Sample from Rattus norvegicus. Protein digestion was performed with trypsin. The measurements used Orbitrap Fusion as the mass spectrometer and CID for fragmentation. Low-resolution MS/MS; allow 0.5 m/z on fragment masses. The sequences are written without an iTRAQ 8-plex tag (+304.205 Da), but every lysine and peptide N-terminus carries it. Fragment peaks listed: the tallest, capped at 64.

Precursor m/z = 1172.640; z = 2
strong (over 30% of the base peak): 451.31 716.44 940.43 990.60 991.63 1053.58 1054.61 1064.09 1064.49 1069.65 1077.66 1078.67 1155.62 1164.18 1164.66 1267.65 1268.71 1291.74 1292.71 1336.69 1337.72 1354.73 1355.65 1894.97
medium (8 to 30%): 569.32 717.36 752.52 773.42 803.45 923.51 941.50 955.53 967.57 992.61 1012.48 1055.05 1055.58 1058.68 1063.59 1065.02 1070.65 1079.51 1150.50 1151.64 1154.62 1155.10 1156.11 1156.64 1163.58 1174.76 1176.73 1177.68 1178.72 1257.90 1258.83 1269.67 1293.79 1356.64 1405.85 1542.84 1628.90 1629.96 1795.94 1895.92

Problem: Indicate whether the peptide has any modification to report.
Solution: No.

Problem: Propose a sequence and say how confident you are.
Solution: TYFSHIDVSPGSAQVK
Probability: 0.99
Runners-up: none close

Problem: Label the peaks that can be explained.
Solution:
  451.31 y1
  990.60 y7
  1077.66 y8
  1176.73 y9
  1291.74 y10
  1628.90 y13
  569.32 b2
  716.44 b3
  803.45 b4
  940.43 b5
  1053.58 b6
  1267.65 b8
  1354.73 b9
  923.51 b5-NH3
  1150.50 b7-H2O
  1336.69 b9-H2O
  1163.58 parent-H2O++
  717.36 b3 isotope
  941.50 b5 isotope
  991.63 y7 isotope
  1054.61 b6 isotope
  1078.67 y8 isotope
  1151.64 b7-H2O isotope
  1292.71 y10 isotope
  1355.65 b9 isotope
  1629.96 y13 isotope

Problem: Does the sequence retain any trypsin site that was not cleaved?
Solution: No site was missed.